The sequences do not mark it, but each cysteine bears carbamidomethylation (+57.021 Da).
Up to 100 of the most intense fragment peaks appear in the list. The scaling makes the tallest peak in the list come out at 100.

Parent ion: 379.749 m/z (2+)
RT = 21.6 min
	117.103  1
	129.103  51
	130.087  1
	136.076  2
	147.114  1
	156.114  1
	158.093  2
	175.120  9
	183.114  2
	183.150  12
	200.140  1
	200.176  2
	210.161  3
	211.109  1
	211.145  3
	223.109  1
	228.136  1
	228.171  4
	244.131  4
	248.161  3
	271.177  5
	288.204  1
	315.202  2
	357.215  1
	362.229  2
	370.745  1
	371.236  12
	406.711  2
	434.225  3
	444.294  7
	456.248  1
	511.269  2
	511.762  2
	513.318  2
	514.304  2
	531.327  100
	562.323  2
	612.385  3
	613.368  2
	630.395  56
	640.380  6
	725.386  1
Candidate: KVSGVLR
Assignment confidence: 99%
Runners-up: -
Molecular formula: C33H63N11O9; Theoretical neutral mass: 757.4810 Da; Intensity explained: 69%; Bonds covered: 5 of 6; Protein's organism: Homo sapiens; Observed mass: 757.483 Da
Peak assignments: 175.120 = y1+; 288.204 = y2+; 444.294 = y4+; 531.327 = y5+; 630.395 = y6+; 228.171 = b2+; 315.202 = b3+; 158.093 = y1-NH3+; 271.177 = y2-NH3+; 513.318 = y5-H2O+; 514.304 = y5-NH3+; 612.385 = y6-H2O+; 613.368 = y6-NH3+; 210.161 = b2-H2O+; 211.145 = b2-NH3+; 200.176 = a2+; 370.745 = precursor-H2O++; 371.236 = precursor-NH3++; 244.131 = int. VSG; 357.215 = int. SGVL

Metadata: The sample was prepared from Homo sapiens. Protein cleavage by trypsin. Fragmentation | HCD.